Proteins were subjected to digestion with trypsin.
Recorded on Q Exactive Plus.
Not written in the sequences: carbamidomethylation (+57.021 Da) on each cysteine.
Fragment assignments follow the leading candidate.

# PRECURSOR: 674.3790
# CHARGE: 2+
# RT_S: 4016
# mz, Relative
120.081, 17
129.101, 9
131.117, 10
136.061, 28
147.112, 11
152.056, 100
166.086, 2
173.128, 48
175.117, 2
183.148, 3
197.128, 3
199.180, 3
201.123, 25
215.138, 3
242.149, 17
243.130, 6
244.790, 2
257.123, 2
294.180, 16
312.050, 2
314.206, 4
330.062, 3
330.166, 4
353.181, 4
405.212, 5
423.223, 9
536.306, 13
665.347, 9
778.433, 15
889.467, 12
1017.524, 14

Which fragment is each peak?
{"y1 +K": 147.112, "y2 +F": 294.180, "y3 +E": 423.223, "y4 +I": 536.306, "y5 +E": 665.347, "y6 +L": 778.433, "b2 +SI": 201.123, "b3 +L": 314.206, "y1-H2O": 129.101, "y3-H2O": 405.212, "y7-NH3": 889.467, "y8-NH3": 1017.524, "a2": 173.128, "int LQ": 242.149, "int QQ": 257.123, "imm F": 120.081}

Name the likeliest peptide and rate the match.
SILQQLEIEFK (prob. 99%)

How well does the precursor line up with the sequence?
Calculated m/z 674.3796 implies an error of -0.8 ppm.

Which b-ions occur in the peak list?
b2 and b3.

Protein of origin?
Eukaryotic initiation factor 4A-II (EIF4A2, Q14240), residues 90 to 100.

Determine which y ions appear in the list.
y1, y2, y3, y4, y5 and y6.